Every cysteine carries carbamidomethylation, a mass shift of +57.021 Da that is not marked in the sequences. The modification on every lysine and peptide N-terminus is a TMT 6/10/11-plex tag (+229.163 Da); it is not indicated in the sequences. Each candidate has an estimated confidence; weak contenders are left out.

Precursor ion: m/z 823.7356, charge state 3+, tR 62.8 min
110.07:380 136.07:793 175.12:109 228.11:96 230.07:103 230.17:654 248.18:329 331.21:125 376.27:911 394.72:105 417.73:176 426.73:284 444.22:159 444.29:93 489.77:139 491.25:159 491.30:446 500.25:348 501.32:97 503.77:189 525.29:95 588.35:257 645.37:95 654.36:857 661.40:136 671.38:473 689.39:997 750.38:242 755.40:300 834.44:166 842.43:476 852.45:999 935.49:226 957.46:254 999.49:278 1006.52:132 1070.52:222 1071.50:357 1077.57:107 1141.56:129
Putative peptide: TIGSTYM[Oxidation]AASGLNDSTYDK (0.99)
Mods: oxidation on M7
Chemical formula: C100[13C]8H171N23[15N]2O38S
Precursor mass error: -12.0 ppm
Share of listed intensity explained: 77%
Bond coverage: 16 of 18
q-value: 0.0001
Source protein: Adenylate cyclase type 5 (Adcy5, P84309)
Residues: 1125-1143
Protein's organism: Mus musculus
Precursor neutral mass: 2468.185 Da
Order not shown by the fragments: S10-L12
Interpreted peaks:
b6: 852.45
b5: 689.39
y1: 376.27
y3: 654.36
Y immonium: 136.07
tag ion: 230.17
y5: 842.43
b5-H2O: 671.38
y2: 491.30
y7: 1071.50
y4: 755.40
b7: 999.49
b4: 588.35
y6: 957.46
b7-CH4SO: 935.49
b8: 1070.52
b6-H2O: 834.44
a5: 661.40
b8-CH4SO: 1006.52
b9: 1141.56
b1: 331.21
b9-CH4SO: 1077.57
int(ND): 230.07
b3: 501.32
b2: 444.29

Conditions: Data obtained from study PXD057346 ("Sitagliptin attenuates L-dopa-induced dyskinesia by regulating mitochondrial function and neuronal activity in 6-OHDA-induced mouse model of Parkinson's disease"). The sample was prepared from Mus musculus. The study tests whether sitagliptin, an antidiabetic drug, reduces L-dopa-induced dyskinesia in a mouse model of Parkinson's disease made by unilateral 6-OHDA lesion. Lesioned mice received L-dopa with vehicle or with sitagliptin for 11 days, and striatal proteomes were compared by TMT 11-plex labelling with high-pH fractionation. Sample details: run type: fraction series; material: striatum; mixed conditions: vehicle + L-dopa and sitagliptin + L-dopa; fraction: fraction 01. Digestion protease: trypsin. The instrument in this experiment was Orbitrap Exploris 240; ions were fragmented by HCD.